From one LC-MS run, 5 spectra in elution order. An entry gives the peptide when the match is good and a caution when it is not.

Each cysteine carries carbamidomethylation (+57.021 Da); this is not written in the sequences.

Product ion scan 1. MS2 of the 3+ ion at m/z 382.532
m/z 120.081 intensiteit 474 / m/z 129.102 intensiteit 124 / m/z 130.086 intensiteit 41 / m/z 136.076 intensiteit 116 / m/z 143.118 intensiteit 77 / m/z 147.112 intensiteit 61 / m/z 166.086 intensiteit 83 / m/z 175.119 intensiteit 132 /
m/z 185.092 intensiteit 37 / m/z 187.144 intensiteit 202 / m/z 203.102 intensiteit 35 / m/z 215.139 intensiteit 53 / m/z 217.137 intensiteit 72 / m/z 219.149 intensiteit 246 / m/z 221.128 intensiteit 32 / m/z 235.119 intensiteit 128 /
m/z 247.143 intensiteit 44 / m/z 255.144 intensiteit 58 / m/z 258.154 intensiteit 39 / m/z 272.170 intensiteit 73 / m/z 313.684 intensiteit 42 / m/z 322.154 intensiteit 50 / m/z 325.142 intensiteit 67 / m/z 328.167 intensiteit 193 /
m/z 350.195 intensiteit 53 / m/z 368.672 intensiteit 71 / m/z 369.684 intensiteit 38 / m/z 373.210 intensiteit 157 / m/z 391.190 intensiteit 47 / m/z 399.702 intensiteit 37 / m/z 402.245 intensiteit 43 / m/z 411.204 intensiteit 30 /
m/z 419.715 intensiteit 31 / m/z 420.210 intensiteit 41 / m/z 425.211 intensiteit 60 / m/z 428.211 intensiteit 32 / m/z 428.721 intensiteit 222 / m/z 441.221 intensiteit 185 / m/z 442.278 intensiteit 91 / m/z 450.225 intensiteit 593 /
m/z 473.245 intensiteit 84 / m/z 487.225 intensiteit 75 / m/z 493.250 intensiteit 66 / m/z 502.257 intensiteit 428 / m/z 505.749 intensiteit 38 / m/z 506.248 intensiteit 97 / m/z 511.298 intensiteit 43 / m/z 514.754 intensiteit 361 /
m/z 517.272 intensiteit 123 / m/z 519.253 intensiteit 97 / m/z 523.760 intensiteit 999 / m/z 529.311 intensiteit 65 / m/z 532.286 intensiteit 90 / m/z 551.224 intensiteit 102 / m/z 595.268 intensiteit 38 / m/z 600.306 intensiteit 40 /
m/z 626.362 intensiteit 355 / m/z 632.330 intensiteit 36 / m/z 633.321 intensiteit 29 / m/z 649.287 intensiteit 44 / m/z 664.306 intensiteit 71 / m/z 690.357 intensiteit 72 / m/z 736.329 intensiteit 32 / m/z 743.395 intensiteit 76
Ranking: not identified

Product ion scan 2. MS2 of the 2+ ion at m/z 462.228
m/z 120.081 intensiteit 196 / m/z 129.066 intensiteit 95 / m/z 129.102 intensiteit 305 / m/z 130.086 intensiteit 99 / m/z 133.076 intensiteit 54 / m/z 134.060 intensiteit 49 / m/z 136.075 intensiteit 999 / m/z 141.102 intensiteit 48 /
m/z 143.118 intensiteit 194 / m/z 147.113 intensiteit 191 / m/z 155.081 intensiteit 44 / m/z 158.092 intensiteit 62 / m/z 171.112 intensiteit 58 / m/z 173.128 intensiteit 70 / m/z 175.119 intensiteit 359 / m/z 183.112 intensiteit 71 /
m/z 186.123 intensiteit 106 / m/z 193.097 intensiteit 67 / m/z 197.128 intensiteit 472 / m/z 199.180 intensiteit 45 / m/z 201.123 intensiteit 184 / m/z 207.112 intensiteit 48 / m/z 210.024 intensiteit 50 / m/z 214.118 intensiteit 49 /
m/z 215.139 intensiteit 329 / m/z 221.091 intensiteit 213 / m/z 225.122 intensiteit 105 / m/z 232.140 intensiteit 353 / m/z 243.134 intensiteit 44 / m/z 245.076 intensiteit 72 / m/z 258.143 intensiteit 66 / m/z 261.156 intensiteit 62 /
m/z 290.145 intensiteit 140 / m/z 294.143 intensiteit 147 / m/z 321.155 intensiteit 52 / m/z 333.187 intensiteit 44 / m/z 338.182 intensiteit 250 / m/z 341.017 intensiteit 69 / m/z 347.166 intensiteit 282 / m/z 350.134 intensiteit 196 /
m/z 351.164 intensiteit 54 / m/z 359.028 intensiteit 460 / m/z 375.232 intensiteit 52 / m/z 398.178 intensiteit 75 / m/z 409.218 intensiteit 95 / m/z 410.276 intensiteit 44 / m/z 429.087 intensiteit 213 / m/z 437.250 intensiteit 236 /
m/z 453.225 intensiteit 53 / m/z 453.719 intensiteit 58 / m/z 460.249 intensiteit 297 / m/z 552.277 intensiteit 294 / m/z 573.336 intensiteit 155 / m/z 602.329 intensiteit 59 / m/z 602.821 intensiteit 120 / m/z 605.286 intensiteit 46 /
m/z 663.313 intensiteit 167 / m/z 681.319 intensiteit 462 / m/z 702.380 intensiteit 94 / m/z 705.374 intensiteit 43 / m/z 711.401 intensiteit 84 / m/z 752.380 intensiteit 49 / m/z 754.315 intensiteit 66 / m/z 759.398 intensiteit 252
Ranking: {"EIEDVYR": 0.90}
Peak labels:
m/z 120.081 intensiteit 196 <n/a> / m/z 129.066 intensiteit 95 <n/a> / m/z 129.102 intensiteit 305 <n/a> / m/z 130.086 intensiteit 99 <n/a> / m/z 133.076 intensiteit 54 <n/a> / m/z 134.060 intensiteit 49 <n/a> / m/z 136.075 intensiteit 999 <imm Y> / m/z 141.102 intensiteit 48 <n/a> /
m/z 143.118 intensiteit 194 <n/a> / m/z 147.113 intensiteit 191 <n/a> / m/z 155.081 intensiteit 44 <n/a> / m/z 158.092 intensiteit 62 <y1-NH3> / m/z 171.112 intensiteit 58 <n/a> / m/z 173.128 intensiteit 70 <n/a> / m/z 175.119 intensiteit 359 <y1> / m/z 183.112 intensiteit 71 <n/a> /
m/z 186.123 intensiteit 106 <n/a> / m/z 193.097 intensiteit 67 <n/a> / m/z 197.128 intensiteit 472 <n/a> / m/z 199.180 intensiteit 45 <n/a> / m/z 201.123 intensiteit 184 <n/a> / m/z 207.112 intensiteit 48 <n/a> / m/z 210.024 intensiteit 50 <n/a> / m/z 214.118 intensiteit 49 <n/a> /
m/z 215.139 intensiteit 329 <a2> / m/z 221.091 intensiteit 213 <n/a> / m/z 225.122 intensiteit 105 <b2-H2O> / m/z 232.140 intensiteit 353 <n/a> / m/z 243.134 intensiteit 44 <b2> / m/z 245.076 intensiteit 72 <n/a> / m/z 258.143 intensiteit 66 <n/a> / m/z 261.156 intensiteit 62 <n/a> /
m/z 290.145 intensiteit 140 <n/a> / m/z 294.143 intensiteit 147 <n/a> / m/z 321.155 intensiteit 52 <y2-NH3> / m/z 333.187 intensiteit 44 <n/a> / m/z 338.182 intensiteit 250 <y2> / m/z 341.017 intensiteit 69 <n/a> / m/z 347.166 intensiteit 282 <n/a> / m/z 350.134 intensiteit 196 <n/a> /
m/z 351.164 intensiteit 54 <n/a> / m/z 359.028 intensiteit 460 <n/a> / m/z 375.232 intensiteit 52 <n/a> / m/z 398.178 intensiteit 75 <n/a> / m/z 409.218 intensiteit 95 <n/a> / m/z 410.276 intensiteit 44 <n/a> / m/z 429.087 intensiteit 213 <n/a> / m/z 437.250 intensiteit 236 <y3> /
m/z 453.225 intensiteit 53 <prec-H2O^2> / m/z 453.719 intensiteit 58 <n/a> / m/z 460.249 intensiteit 297 <n/a> / m/z 552.277 intensiteit 294 <y4> / m/z 573.336 intensiteit 155 <n/a> / m/z 602.329 intensiteit 59 <n/a> / m/z 602.821 intensiteit 120 <n/a> / m/z 605.286 intensiteit 46 <n/a> /
m/z 663.313 intensiteit 167 <y5-H2O> / m/z 681.319 intensiteit 462 <y5> / m/z 702.380 intensiteit 94 <n/a> / m/z 705.374 intensiteit 43 <n/a> / m/z 711.401 intensiteit 84 <n/a> / m/z 752.380 intensiteit 49 <n/a> / m/z 754.315 intensiteit 66 <n/a> / m/z 759.398 intensiteit 252 <n/a>

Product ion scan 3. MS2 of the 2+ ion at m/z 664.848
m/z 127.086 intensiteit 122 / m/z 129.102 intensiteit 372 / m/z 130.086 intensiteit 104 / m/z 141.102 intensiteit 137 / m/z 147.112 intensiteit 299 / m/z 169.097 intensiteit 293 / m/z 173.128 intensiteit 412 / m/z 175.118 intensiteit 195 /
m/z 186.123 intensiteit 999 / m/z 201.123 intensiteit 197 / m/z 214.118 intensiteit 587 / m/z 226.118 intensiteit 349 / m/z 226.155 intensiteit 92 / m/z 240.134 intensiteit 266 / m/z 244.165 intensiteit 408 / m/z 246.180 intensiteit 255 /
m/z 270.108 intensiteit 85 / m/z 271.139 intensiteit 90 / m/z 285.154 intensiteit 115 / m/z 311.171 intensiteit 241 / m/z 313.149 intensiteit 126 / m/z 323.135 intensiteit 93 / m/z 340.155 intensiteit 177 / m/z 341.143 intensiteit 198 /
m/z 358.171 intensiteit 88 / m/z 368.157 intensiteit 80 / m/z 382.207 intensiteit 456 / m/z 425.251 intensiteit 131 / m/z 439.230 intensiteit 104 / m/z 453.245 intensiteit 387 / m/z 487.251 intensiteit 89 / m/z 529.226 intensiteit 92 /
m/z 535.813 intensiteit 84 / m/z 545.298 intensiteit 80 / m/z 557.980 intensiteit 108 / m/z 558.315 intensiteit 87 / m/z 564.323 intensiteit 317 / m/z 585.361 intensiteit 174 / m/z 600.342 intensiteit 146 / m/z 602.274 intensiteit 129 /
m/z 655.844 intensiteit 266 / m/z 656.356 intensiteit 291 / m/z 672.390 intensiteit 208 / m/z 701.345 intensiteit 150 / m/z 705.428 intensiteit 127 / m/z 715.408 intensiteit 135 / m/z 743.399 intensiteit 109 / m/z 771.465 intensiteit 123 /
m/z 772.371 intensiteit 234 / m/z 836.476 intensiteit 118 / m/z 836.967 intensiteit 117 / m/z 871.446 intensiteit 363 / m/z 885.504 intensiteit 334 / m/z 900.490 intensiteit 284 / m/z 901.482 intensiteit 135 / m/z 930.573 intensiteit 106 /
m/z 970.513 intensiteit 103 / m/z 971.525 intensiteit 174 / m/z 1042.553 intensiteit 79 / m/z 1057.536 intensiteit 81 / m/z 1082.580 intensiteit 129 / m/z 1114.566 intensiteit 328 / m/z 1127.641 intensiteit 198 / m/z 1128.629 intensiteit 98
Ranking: not identified
Several fragments fit a peptide of similar m/z: NVGSVVAVDQDPK [z=2] - y1 = 147.112 | b2 = 214.118 | y2 = 244.165 | b3 = 271.139 | b4 = 358.171 | y4 = 487.251 | y5 = 602.274 | y6 = 701.345 | y8 = 871.446

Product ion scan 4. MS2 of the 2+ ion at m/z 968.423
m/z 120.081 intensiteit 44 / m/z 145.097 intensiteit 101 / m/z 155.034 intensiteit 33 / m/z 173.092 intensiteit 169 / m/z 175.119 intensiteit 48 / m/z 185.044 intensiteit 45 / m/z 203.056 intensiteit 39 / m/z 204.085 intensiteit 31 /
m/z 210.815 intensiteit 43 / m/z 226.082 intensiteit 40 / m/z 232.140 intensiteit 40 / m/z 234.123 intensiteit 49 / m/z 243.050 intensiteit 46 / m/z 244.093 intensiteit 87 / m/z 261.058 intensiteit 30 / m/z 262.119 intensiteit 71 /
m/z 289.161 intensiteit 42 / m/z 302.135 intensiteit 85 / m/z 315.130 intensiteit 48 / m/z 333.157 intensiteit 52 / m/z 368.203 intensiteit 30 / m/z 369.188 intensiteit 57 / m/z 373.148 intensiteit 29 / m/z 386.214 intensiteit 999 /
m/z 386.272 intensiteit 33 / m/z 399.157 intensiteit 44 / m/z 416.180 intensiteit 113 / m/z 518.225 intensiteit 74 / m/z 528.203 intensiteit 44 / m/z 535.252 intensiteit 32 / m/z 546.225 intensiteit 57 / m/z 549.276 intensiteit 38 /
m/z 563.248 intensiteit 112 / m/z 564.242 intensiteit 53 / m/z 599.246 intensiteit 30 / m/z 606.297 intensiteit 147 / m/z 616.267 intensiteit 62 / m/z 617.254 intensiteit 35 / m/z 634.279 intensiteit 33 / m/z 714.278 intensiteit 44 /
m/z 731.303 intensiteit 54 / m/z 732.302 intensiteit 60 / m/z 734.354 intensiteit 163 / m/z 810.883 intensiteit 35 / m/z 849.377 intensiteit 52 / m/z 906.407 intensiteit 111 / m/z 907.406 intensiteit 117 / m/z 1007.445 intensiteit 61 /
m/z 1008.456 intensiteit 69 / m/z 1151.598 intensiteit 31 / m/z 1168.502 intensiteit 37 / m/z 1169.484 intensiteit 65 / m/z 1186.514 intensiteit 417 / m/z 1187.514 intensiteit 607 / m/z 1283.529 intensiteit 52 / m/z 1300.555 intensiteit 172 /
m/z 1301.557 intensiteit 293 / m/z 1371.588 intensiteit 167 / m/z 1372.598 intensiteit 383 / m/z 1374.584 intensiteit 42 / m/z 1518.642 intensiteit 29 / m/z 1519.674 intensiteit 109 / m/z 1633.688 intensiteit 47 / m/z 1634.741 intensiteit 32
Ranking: unknown

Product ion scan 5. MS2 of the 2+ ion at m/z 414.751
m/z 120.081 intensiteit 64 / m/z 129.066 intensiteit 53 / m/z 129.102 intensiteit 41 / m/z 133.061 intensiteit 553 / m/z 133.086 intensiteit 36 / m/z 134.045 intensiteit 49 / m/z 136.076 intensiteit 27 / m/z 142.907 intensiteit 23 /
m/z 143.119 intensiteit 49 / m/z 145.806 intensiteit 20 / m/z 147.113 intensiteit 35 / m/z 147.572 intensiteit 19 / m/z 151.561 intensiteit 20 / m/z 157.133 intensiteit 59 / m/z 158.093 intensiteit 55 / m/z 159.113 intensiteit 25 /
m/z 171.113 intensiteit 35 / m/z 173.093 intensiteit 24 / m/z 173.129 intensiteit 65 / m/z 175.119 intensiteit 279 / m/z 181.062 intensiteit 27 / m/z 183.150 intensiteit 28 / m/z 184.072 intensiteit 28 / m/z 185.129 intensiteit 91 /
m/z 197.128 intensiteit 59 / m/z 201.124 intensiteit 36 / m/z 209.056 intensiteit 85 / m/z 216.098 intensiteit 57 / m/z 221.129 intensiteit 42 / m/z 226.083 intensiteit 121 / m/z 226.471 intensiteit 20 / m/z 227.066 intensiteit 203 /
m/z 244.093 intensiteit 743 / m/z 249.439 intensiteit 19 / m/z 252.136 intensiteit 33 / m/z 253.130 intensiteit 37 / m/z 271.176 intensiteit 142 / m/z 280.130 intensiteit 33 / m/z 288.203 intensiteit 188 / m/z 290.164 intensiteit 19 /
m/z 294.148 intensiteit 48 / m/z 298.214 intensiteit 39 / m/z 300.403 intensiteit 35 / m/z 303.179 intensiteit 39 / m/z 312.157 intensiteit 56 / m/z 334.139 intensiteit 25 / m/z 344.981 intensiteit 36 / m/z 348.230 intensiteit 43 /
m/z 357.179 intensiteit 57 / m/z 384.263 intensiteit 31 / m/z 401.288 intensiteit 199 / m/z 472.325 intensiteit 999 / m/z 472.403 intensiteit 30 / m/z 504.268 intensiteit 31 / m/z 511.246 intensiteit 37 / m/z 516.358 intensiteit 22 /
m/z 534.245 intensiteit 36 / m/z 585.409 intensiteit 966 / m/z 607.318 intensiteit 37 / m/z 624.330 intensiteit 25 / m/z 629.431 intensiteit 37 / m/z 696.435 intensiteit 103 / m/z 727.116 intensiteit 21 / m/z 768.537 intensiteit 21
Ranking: {"DQIAIIR": 0.85, "something unlisted": 0.15}
Peak labels:
m/z 120.081 intensiteit 64 <n/a> / m/z 129.066 intensiteit 53 <n/a> / m/z 129.102 intensiteit 41 <n/a> / m/z 133.061 intensiteit 553 <n/a> / m/z 133.086 intensiteit 36 <n/a> / m/z 134.045 intensiteit 49 <n/a> / m/z 136.076 intensiteit 27 <n/a> / m/z 142.907 intensiteit 23 <n/a> /
m/z 143.119 intensiteit 49 <n/a> / m/z 145.806 intensiteit 20 <n/a> / m/z 147.113 intensiteit 35 <n/a> / m/z 147.572 intensiteit 19 <n/a> / m/z 151.561 intensiteit 20 <n/a> / m/z 157.133 intensiteit 59 <internal IA-CO> / m/z 158.093 intensiteit 55 <y1-NH3> / m/z 159.113 intensiteit 25 <n/a> /
m/z 171.113 intensiteit 35 <n/a> / m/z 173.093 intensiteit 24 <n/a> / m/z 173.129 intensiteit 65 <n/a> / m/z 175.119 intensiteit 279 <y1> / m/z 181.062 intensiteit 27 <n/a> / m/z 183.150 intensiteit 28 <n/a> / m/z 184.072 intensiteit 28 <n/a> / m/z 185.129 intensiteit 91 <internal IA> /
m/z 197.128 intensiteit 59 <n/a> / m/z 201.124 intensiteit 36 <n/a> / m/z 209.056 intensiteit 85 <n/a> / m/z 216.098 intensiteit 57 <a2> / m/z 221.129 intensiteit 42 <n/a> / m/z 226.083 intensiteit 121 <b2-H2O> / m/z 226.471 intensiteit 20 <n/a> / m/z 227.066 intensiteit 203 <b2-NH3> /
m/z 244.093 intensiteit 743 <b2> / m/z 249.439 intensiteit 19 <n/a> / m/z 252.136 intensiteit 33 <n/a> / m/z 253.130 intensiteit 37 <n/a> / m/z 271.176 intensiteit 142 <y2-NH3> / m/z 280.130 intensiteit 33 <n/a> / m/z 288.203 intensiteit 188 <y2> / m/z 290.164 intensiteit 19 <n/a> /
m/z 294.148 intensiteit 48 <n/a> / m/z 298.214 intensiteit 39 <internal IAI> / m/z 300.403 intensiteit 35 <n/a> / m/z 303.179 intensiteit 39 <n/a> / m/z 312.157 intensiteit 56 <n/a> / m/z 334.139 intensiteit 25 <n/a> / m/z 344.981 intensiteit 36 <n/a> / m/z 348.230 intensiteit 43 <n/a> /
m/z 357.179 intensiteit 57 <b3> / m/z 384.263 intensiteit 31 <y3-NH3> / m/z 401.288 intensiteit 199 <y3> / m/z 472.325 intensiteit 999 <y4> / m/z 472.403 intensiteit 30 <n/a> / m/z 504.268 intensiteit 31 <n/a> / m/z 511.246 intensiteit 37 <n/a> / m/z 516.358 intensiteit 22 <n/a> /
m/z 534.245 intensiteit 36 <n/a> / m/z 585.409 intensiteit 966 <y5> / m/z 607.318 intensiteit 37 <n/a> / m/z 624.330 intensiteit 25 <n/a> / m/z 629.431 intensiteit 37 <n/a> / m/z 696.435 intensiteit 103 <y6-NH3> / m/z 727.116 intensiteit 21 <n/a> / m/z 768.537 intensiteit 21 <n/a>

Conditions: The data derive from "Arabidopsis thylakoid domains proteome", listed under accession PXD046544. The sample material stems from Arabidopsis thaliana. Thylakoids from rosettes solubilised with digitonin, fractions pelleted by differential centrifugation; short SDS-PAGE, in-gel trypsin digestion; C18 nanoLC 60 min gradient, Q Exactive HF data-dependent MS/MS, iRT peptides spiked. Conditions of this sample: strain: Col-0; genotype: wild type; material: thylakoid stroma lamellae fraction. The enzyme used for digestion was trypsin. For these spectra the fragmentation method was HCD.